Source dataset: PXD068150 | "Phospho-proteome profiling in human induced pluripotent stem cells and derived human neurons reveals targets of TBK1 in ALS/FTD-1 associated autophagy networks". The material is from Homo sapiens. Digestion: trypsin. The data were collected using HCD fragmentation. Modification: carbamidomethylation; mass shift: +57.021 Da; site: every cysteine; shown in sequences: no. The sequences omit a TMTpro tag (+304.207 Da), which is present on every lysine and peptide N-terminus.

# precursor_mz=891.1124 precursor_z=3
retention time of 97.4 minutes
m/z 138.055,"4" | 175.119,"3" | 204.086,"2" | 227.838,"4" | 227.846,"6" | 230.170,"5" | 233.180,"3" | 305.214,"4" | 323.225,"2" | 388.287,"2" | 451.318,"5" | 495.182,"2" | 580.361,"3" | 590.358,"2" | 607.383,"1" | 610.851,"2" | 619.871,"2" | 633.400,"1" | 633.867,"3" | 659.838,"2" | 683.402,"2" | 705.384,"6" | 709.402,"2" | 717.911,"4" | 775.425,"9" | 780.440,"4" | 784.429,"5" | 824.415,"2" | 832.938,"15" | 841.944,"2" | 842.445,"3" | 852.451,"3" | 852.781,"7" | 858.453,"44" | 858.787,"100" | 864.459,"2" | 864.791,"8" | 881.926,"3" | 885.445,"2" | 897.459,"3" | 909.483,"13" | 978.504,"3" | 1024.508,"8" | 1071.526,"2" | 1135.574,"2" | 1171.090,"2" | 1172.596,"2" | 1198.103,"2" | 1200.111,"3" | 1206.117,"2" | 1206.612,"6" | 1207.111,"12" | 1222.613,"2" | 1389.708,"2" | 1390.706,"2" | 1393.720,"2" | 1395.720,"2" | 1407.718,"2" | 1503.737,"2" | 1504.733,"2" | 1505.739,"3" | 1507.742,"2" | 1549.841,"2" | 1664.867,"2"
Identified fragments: intact tag 305.214 | y1 451.318 | y2 580.361 | b2 590.358 | b5++ 633.867 | b6++ 683.402 | b3 705.384 | y3 709.402 | b7-H3PO4++ 717.911 | b8-H3PO4++ 775.425 | y4 780.440 | b8++ 824.415 | b9-H3PO4++ 832.938 | parent-H3PO4+++ 858.453 | parent-H3PO4+++ M+1 858.787 | b9++ 881.926 | b10-H3PO4++ 897.459 | y5 909.483 | y6 1024.508 | b8-H3PO4 1549.841 | b9-H3PO4 1664.867
Match: ERDKEVS(ph)DDEAEEK (0.99)
Monoisotopic mass: 2670.3207 Da
Precursor mass error: -2.0 ppm
Matched intensity: 65%
Cleavages seen: 10 of 13
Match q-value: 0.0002
Residues whose order the peaks leave open: E1-R2, K4-E5, S7-D8